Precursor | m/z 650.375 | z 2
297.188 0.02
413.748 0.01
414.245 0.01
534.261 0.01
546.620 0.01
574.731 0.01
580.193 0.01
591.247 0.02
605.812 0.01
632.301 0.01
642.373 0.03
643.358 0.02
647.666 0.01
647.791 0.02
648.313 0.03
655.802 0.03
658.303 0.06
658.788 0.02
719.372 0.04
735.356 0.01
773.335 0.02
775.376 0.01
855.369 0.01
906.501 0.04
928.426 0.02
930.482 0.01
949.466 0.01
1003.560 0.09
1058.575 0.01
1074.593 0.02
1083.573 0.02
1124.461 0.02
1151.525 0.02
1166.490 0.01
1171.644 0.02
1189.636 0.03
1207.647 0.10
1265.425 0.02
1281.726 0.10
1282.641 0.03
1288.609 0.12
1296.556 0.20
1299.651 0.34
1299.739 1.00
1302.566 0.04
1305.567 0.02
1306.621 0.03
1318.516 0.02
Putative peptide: KPAPPPAPPQATK
Estimated confidence: fairly high
Formula: C60H98N16O16
Calculated monoisotopic mass: 1298.7347 Da
Neutral mass: 1298.735 Da
Stretches of unproven order: P5-K13
Annotated peaks: {"b(3)": 297.188, "y(9)": 906.501, "y(10)": 1003.560, "y(11)": 1074.593, "y(12)": 1171.644, "parent": 1299.739}

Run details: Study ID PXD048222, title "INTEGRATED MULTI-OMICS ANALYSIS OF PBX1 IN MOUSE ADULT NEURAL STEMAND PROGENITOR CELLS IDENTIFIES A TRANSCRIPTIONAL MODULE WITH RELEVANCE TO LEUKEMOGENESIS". Sample species: Mus musculus. Proteins lysed in SDS/urea, reduced with TCEP, alkylated with iodoacetamide, digested on S-Trap micro columns with trypsin/Lys-C, desalted on C18 SPE; LC-MS/MS on timsTOF Pro 2; replicate 1 in one batch, replicates 2-3 in a second batch. Protease used: trypsin. Note that the instrument was timsTOF Pro 2. Where isotope peaks gave a fragment's charge, it was converted to its singly charged m/z.